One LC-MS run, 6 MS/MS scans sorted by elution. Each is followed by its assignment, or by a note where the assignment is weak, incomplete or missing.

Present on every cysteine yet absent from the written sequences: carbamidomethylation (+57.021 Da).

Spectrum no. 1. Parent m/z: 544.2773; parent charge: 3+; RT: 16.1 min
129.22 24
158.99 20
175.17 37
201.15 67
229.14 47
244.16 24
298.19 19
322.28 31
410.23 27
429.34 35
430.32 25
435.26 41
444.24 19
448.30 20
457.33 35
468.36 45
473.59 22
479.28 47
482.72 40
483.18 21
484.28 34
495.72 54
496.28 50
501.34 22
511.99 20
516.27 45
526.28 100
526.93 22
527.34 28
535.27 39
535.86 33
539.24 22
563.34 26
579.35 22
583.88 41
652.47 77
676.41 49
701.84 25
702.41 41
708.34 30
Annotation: 175.17: y1 | 201.15: a2 | 229.14: b2 | 322.28: y2 | 468.36: y11^3+ | 482.72: y7^2+ | 526.93: b9^2+ | 579.35: y4 | 583.88: y9^2+ | 652.47: y10^2+ | 701.84: y11^2+ | 708.34: y5
Possible identities:
1. DLVHSN(+0.98)KKEQEFR	90%
Cleavages seen: 8 of 12
Taxon: Mus musculus

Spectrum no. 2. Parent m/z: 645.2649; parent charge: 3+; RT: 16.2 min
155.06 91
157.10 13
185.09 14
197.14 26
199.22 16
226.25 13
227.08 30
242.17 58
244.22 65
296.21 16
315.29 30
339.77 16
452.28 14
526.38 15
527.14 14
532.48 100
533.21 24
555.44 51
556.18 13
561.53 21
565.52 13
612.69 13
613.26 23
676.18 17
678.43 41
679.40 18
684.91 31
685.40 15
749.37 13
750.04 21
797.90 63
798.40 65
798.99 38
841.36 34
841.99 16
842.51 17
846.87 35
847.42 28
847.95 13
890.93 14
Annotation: 155.06: b2 | 226.25: y2-18 | 242.17: b3 | 244.22: y2 | 315.29: y3 | 339.77: y6^2+ | 452.28: y4 | 678.43: y6 | 679.40: y6 isotope | 684.91: y14-98^2+ | 749.37: y15-98^2+ | 798.40: y15^2+ | 841.36: y17-98^2+ | 846.87: y16^2+
Possible identities:
1. GPSPEGSSSSESS(+79.97)PEHAPK	60%
2. GPSPEGSSSSES(+79.97)SPEHAPK	15%
3. GPSPEGSSSS(+79.97)ESSPEHAPK	10%
4. GPSPEGSSS(+79.97)SESSPEHAPK	5%
Taxon: Mus musculus

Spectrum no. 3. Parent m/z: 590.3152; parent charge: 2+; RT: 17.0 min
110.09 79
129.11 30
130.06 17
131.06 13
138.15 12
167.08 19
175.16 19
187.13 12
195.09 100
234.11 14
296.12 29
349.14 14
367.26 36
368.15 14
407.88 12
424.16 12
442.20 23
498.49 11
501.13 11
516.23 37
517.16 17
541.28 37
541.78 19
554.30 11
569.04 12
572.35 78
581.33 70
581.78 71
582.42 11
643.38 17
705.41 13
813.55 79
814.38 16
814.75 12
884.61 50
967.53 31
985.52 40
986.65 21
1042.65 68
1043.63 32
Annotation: 167.08: a2 | 175.16: y1 | 195.09: b2 | 296.12: b3 | 349.14: b4-18 | 367.26: b4 | 581.78: p-18^2+ | 813.55: y8 | 814.38: y8 isotope | 884.61: y9 | 985.52: y10 | 986.65: y10 isotope | 1042.65: y11 | 1043.63: y11 isotope
Possible identities:
1. HGTAPVNIAGSR	90%
Cleavages seen: 5 of 11
Taxon: Mus musculus
Specificity: one end was not made by the enzyme

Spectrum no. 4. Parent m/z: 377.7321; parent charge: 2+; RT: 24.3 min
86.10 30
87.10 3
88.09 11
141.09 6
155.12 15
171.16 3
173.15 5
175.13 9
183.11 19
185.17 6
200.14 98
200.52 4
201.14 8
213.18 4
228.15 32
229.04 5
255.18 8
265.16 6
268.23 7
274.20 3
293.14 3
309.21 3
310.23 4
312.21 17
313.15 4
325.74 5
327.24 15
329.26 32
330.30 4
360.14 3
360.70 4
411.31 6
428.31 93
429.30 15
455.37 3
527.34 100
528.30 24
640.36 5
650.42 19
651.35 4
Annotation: 86.10: L/I immonium | 175.13: y1 | 200.14: a2 | 228.15: b2 | 255.18: y2-17 | 309.21: b3-18 | 310.23: b3-17 | 312.21: y3-17 | 327.24: b3 | 329.26: y3 | 411.31: y4-17 | 428.31: y4 | 429.30: y4 isotope | 455.37: a5 | 527.34: y5 | 528.30: y5 isotope | 640.36: y6
Possible identities:
1. NLVVGPR	99%
Cleavages seen: 5 of 6
Taxon: Mus musculus
Specificity: one end was not made by the enzyme

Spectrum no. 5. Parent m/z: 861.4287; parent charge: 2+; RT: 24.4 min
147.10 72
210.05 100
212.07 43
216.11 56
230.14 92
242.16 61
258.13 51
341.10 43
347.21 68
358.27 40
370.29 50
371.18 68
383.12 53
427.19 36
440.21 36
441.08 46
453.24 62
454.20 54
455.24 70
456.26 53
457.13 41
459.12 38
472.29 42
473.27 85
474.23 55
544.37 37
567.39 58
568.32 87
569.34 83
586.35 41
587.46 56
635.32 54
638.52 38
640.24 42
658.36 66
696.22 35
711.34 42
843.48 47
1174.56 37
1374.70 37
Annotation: 147.10: y1 | 216.11: b2 | 242.16: y2-18 | 347.21: y3 | 638.52: b12^2+ | 1174.56: b11 | 1374.70: b13
Possible identities:
1. SQDSGSDNRINTVSLK isolated at M+1	60%

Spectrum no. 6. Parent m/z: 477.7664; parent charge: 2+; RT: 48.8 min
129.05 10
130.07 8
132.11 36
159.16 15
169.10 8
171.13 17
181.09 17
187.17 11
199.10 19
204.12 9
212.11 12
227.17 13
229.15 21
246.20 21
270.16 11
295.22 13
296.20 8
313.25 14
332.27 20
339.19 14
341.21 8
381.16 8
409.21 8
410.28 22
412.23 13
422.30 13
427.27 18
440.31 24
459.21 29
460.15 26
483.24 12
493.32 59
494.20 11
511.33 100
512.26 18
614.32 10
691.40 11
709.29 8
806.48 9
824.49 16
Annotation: 132.11: y1 | 171.13: a2 | 181.09: b2-18 | 199.10: b2 | 229.15: y2-17 | 246.20: y2 | 270.16: b3 | 422.30: b5-18 | 427.27: y4-17 | 440.31: b5 | 493.32: b6-18 | 494.20: b6-18 isotope | 511.33: b6 | 512.26: b6 isotope | 691.40: b8-18 | 709.29: b8 | 806.48: b9-17
Possible identities:
1. TPAGLAPTNL	99%
Cleavages seen: 6 of 9
Taxon: Mus musculus
Specificity: one end was not made by the enzyme

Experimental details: The sample comes from Mus musculus. Sample conditions: strain: embryonic stem cells; material: nuclear extract; genotype: FLAG-BMAL1 expressing; treatment: anti-FLAG immunoprecipitation; extract: anti-FLAG pull-down, on-bead tryptic digest. The proteins had been digested by trypsin. Instrument: LTQ Orbitrap, HCD. Fragment tolerance: 0.5 m/z.